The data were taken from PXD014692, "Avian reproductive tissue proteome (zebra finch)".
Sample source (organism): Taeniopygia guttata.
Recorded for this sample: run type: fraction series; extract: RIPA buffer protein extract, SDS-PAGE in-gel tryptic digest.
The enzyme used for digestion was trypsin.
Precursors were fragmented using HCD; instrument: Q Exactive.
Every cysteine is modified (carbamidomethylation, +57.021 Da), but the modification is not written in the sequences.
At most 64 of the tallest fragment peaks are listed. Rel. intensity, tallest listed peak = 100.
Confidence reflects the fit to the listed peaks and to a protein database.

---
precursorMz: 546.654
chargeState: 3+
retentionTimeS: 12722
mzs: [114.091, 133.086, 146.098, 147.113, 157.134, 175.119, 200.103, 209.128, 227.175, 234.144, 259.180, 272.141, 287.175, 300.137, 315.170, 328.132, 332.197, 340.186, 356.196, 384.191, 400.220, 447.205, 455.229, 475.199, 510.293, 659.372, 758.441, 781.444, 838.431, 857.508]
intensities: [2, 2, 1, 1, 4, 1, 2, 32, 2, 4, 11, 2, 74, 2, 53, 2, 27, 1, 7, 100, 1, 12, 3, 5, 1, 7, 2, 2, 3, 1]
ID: LPLESIQVVLEELR, 0.90
Bonds covered: 5 of 13
Observed mass: 1636.940 Da
Marked peaks:
m/z 175.119: y1
m/z 209.128: y3²⁺
m/z 400.220: y3-NH3
m/z 659.372: y5
m/z 758.441: y6
m/z 781.444: b7
m/z 857.508: y7